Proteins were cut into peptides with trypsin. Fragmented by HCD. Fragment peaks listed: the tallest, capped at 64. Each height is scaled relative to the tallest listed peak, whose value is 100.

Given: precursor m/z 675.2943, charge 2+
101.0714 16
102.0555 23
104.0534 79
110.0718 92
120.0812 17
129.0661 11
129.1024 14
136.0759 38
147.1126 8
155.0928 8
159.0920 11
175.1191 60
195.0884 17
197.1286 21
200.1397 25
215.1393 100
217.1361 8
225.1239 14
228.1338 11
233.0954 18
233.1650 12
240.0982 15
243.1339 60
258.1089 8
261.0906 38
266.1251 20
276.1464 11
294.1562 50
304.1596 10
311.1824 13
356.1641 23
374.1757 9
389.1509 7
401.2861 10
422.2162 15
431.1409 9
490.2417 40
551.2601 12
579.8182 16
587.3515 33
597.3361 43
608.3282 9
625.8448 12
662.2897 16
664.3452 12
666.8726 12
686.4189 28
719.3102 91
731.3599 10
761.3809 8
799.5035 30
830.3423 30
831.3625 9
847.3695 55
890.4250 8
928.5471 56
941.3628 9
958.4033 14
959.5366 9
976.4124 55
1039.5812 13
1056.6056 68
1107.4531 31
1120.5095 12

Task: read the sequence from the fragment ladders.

The precursor, m/z 675.2943 with charge state 2+, has neutral mass 1348.574 Da.

y series (read from the C-terminus; start 19.018, water plus a proton):
y1 175.1191: +156.1013 = R
y2 304.1596: +129.0405 = E
y3 490.2417: +186.0821 = W
y5 662.2897: +172.0480 = a gap, perhaps D + G
y6 719.3102: +57.0205 = G
y7 847.3695: +128.0593 = Q
y8 976.4124: +129.0429 = E
y9 1107.4531: +131.0407 = M
Spacing between the final y ion and MH+: 242.13 = a gap, perhaps E + L/I, or K + N

b ladder, starting at 1.007 for a proton, read from the N-terminus:
b2 243.1339: +242.1266 = a gap, perhaps E + L/I, or K + N
b3 374.1757: +131.0418 = M

So far the sequence reads <gap 242.1266>MEQG<gap 172.0480>WER, with masses in place of the unread parts.

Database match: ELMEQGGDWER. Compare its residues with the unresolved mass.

Gap 242.1266 -> EL (242.127)
Gap 172.0480 -> GD (172.048)
Calculated mass 1348.572 Da; observed 1348.574 Da.

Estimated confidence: 99%
Fragment ions: 215.14 a2 | 719.31 y6 | 104.05 imm(M) | 243.13 b2 | 175.12 y1 | 976.41 y8 | 847.37 y7 | 490.24 y3 | 261.09 internal ME | 1107.45 y9 | 830.34 y7-NH3 | 102.06 a1 | 356.16 b3-H2O | 233.10 internal ME-CO | 101.07 imm(Q) | 662.29 y5 | 240.10 internal EQ-H2O | 225.12 b2-H2O | 958.40 y8-H2O | 159.09 imm(W) | 304.16 y2 | 374.18 b3 | 258.11 internal EQ | 389.15 internal MEQ